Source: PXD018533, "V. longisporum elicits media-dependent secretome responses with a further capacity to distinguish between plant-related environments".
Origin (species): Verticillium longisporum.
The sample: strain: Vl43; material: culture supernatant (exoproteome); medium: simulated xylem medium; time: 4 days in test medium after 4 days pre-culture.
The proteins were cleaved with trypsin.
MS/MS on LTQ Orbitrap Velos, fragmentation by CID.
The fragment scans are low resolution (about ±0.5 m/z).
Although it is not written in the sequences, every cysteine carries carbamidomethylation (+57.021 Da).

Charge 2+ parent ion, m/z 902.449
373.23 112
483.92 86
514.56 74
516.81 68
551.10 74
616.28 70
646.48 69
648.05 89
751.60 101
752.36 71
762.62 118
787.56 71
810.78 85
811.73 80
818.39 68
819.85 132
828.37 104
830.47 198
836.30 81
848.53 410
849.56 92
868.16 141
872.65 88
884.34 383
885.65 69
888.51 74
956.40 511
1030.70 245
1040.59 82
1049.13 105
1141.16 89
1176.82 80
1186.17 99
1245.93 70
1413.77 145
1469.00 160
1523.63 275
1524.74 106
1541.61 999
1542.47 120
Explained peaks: {"956.40": "y9+", "1469.00": "y15+", "648.05": "b7+", "848.53": "b9+", "1413.77": "b15+", "1541.61": "b16+", "373.23": "y3-H2O+", "830.47": "b9-H2O+", "888.51": "b10-NH3+", "1523.63": "b16-H2O+", "849.56": "b9+ M+1", "1542.47": "b16+ M+1"}
Putative peptide: FSTPGGTSIGPNSPLQPF
Est. probability: 90%
Competing matches: nothing close
Elemental formula: C82H122N20O26
Calculated monoisotopic mass: 1802.8839 Da
Share of listed intensity explained: 52%
Bonds covered: 5 of 17
Precursor neutral mass: 1802.883 Da
Peptide ends: one end was not made by the enzyme
Order taken from the database: F1-T3, P4-T7, S8-I9, G10-L15, P17-F18